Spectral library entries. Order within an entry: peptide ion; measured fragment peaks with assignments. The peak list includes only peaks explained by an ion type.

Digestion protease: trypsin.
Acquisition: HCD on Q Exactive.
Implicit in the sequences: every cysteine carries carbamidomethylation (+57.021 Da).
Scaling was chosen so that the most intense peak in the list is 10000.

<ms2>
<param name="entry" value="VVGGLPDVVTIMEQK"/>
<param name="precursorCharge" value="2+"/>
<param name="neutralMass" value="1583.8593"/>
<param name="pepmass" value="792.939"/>
<moz>1159.605 848.455 749.388 648.339 580.305 535.255 512.272 411.225 386.204 327.203 313.187 312.156 285.192 275.171 258.145 256.166 228.134 214.119 199.144 171.149 147.113 130.086 129.102</moz>
<y>5207 1521 2768 1388 1307 3792 1345 2573 1389 8632 5090 5361 1721 1736 3030 2071 5763 4072 5020 10000 3265 2285 5972</y>
<label>"y10" "y7" "y6" "y5" "y10++" "y4" "int PDVVT" "int PDVV" "y3-H2O" "int VGGL" "b4" "int PDV" "a4" "y2" "y2-NH3" "b3" "int GGL" "int VGG" "b2" "a2" "y1" "y1-NH3" "y1-H2O"</label>
</ms2>
Conf.: confident, 99%